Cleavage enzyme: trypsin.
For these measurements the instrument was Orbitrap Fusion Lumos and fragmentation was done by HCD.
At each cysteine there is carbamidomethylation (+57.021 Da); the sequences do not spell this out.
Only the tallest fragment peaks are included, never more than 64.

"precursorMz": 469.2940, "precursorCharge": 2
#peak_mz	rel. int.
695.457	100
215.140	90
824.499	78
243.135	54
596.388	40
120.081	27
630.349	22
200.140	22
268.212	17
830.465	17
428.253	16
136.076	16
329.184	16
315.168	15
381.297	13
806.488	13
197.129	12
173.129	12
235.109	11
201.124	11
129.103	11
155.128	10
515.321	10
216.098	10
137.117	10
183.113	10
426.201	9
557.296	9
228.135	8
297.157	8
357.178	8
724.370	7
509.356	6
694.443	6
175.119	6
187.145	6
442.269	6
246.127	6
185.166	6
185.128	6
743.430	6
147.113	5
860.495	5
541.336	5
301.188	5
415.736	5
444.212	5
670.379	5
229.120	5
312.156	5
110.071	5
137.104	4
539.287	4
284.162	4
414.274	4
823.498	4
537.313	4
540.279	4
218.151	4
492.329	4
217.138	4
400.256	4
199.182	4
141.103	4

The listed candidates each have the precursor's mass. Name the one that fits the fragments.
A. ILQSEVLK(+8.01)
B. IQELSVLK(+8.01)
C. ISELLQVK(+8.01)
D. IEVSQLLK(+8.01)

Candidate D. Matched ions (b and y): 5 for A, 4 for B, 3 for C and 10 for D.

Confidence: highly likely
Assigned peaks:
ion	m/z
y1-H2O	137.117
y1	155.128
internal-EV-CO	201.124
a2	215.140
internal-SQ	216.098
internal-EV	229.120
b2	243.135
y2	268.212
internal-VSQ-H2O	297.157
internal-VSQ	315.168
internal-SQL	329.184
y3	381.297
internal-VSQL	428.253
internal-SQLL	442.269
internal-EVSQ	444.212
y4-NH3	492.329
y4	509.356
b5-H2O	539.287
b5	557.296
y5	596.388
b6	670.379
y6	695.457
y7-H2O	806.488
y7	824.499